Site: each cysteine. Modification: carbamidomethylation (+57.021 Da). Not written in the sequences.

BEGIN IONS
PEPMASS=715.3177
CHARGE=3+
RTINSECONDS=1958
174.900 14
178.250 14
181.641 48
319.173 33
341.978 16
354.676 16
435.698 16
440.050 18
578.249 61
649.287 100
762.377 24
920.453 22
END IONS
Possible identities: {"MDEVHGGSPWGAGTIAGSDGSR": "tentative, 60%"}
Identified fragments:
- y7, 649.287
- y6, 578.249
- y3, 319.173
- y8, 762.377
- y10, 920.453

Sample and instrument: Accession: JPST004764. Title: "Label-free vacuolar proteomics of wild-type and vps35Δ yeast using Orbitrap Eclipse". The sample derives from Saccharomyces cerevisiae. Vacuole isolation from stationary-phase cells; digestion with the Preomics iST kit; label-free DDA on an Orbitrap Eclipse with FAIMS (-45/-65 V); Proteome Discoverer search against UniProt yeast, 1% FDR. The enzyme used for digestion was trypsin. Spectra from Orbitrap Eclipse, fragmentation method HCD.